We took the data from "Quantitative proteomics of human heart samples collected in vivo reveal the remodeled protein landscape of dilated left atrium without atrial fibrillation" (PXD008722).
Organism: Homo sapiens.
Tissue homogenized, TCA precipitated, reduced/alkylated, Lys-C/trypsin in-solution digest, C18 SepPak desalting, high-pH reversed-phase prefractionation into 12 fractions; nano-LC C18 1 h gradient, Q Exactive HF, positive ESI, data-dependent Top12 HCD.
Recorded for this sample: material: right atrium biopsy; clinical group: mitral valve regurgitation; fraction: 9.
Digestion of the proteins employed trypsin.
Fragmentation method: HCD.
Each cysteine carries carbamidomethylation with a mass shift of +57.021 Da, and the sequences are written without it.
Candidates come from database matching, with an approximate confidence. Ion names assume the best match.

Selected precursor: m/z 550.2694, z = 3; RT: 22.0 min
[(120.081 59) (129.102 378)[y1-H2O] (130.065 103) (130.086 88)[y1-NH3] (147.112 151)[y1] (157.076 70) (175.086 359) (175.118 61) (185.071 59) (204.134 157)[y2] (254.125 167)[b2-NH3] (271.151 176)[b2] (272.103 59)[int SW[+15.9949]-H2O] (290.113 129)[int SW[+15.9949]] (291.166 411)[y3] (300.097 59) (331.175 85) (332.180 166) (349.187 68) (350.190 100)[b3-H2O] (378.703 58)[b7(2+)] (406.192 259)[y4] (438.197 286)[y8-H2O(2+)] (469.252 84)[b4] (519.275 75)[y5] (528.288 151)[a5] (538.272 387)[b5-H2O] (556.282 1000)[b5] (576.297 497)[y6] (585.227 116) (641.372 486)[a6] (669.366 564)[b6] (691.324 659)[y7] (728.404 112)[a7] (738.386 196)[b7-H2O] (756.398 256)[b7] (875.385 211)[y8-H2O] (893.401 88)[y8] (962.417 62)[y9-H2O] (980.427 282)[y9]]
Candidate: NRPTSISW[+15.9949]DGLDSGK
Estimated confidence: 90%
PTMs: oxidation on W8 | Calculated mass: 1647.7853 Da | Matched intensity: 86% | Cleavages seen: 12 of 14 | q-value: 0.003 | From protein: Phosphatidylethanolamine-binding protein 1 (PEBP1, P30086) | Observed mass: 1647.786 Da | Stretches of unproven order: N1-R2, P3-T4